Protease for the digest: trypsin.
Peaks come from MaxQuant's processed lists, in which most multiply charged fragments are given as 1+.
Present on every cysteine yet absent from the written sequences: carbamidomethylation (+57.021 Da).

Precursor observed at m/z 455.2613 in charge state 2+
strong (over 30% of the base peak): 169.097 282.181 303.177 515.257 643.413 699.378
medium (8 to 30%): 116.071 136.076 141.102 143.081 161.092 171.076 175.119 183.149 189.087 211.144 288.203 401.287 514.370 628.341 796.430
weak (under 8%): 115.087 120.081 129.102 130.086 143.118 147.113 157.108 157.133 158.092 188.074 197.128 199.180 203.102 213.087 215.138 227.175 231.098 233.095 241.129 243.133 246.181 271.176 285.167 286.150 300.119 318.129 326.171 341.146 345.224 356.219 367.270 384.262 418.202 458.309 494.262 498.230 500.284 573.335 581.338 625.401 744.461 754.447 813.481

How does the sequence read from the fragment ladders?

The precursor's neutral mass is 908.508 Da, given m/z 455.2613 and charge 2+.

Reading the y ions from the C-terminus, with water plus a proton (19.018) as the start:
y1 175.119: +156.101 = R
y2 303.177: +128.058 = Q
y3 418.202: +115.025 = D
y4 515.257: +97.055 = P
y5 628.341: +113.084 = L/I
y6 699.378: +71.037 = A
y7 796.430: +97.052 = P
Between the last y ion and the whole peptide (MH+): 113.09 = L/I

b-ion ladder, read starting at the N-terminus, from a single proton (1.007):
b2 211.144: +210.137 = a gap that fits L/I + P (order open)
b3 282.181: +71.037 = A

The matching peptide is LPALPDQR; 908.508 Da is its calculated mass. Telling L from I takes more than these masses.

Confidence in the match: 0.99
Matched peaks: 141.102 int PA-CO; 157.108 y1-H2O; 158.092 y1-NH3; 169.097 int PA; 175.119 y1; 183.149 a2; 211.144 b2; 213.087 int PD; 282.181 b3; 285.167 y2-H2O; 286.150 y2-NH3; 303.177 y2; 326.171 int LPD; 341.146 int PDQ; 418.202 y3; 494.262 int PALPD; 498.230 y4-NH3; 515.257 y4; 628.341 y5; 699.378 y6; 796.430 y7